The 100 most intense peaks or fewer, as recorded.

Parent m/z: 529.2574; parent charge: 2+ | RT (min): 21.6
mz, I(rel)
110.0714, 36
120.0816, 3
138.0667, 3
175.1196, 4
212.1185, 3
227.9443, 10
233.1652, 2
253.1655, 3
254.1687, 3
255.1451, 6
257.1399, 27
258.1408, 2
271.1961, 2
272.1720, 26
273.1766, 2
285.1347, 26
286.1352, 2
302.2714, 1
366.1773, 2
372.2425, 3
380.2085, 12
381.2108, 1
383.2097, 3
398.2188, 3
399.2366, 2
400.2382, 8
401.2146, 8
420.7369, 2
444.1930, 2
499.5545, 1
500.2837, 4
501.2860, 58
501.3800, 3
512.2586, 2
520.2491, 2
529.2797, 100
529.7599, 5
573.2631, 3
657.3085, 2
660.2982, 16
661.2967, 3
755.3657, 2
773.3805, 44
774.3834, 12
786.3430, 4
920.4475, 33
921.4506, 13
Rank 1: HFLSGDEPR [very strong]
Mods: none
Precursor error: +1.3 ppm
Intensity explained: 57%
Bonds covered: 7 of 8
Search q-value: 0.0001
Stretches of unproven order: G5-D6
Peaks accounted for: 110.0714 imm(H), 120.0816 imm(F), 175.1196 y1, 255.1451 y2-NH3, 257.1399 a2, 258.1408 a2 M+1, 272.1720 y2, 273.1766 y2 M+1, 285.1347 b2, 286.1352 b2 M+1, 380.2085 b3-H2O, 381.2108 b3-H2O M+1, 398.2188 b3, 401.2146 y3, 520.2491 precursor-H2O++, 573.2631 y5, 660.2982 y6, 661.2967 y6 M+1, 755.3657 y7-H2O, 773.3805 y7, 774.3834 y7 M+1, 786.3430 b7, 920.4475 y8, 921.4506 y8 M+1

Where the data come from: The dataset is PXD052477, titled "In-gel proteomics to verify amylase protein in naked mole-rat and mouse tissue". The study covers Mus musculus and Heterocephalus glaber. Sample details: extract: in-gel tryptic digest. The peptides come from proteins digested with trypsin. Acquired on Orbitrap Exploris 480 with HCD.